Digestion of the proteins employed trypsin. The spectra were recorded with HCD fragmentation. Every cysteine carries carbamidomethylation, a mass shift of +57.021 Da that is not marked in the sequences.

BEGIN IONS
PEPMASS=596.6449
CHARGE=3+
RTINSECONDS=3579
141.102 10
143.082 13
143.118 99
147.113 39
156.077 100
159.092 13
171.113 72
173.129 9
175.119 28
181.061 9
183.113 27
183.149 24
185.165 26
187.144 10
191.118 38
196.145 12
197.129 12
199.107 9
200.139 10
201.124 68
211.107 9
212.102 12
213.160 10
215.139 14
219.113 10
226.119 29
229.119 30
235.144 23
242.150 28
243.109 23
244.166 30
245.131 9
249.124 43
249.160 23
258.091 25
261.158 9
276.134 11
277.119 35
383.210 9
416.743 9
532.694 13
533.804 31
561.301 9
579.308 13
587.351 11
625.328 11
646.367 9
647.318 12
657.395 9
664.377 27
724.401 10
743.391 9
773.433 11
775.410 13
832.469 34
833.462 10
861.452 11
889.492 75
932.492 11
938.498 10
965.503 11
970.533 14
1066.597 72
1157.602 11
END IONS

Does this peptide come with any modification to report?
No, there is none to report.

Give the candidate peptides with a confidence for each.
AVAFQNPQAHVIENLH 0.99

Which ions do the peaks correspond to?
143.118 -> a2; 156.077 -> y1; 171.113 -> b2; 242.150 -> b3; 383.210 -> y3; 579.308 -> y10(2+); 625.328 -> y5; 646.367 -> internal-PQAHVI; 724.401 -> y6; 861.452 -> y7; 932.492 -> y8; 1157.602 -> y10

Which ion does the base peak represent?
mz=156.077; ion=y1; description=the last residue (H), charge 1+

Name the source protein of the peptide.
Ubiquinol-cytochrome c reductase core protein 2 (UQCRC2, A0A3Q2HD59), residues 163 to 178; it is shared, with other genes numbering 1.

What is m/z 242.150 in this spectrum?
m/z 242.150 corresponds to b3, i.e. the first 3 residues (AVA), charge 1+.

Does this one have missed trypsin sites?
Missed sites: 0.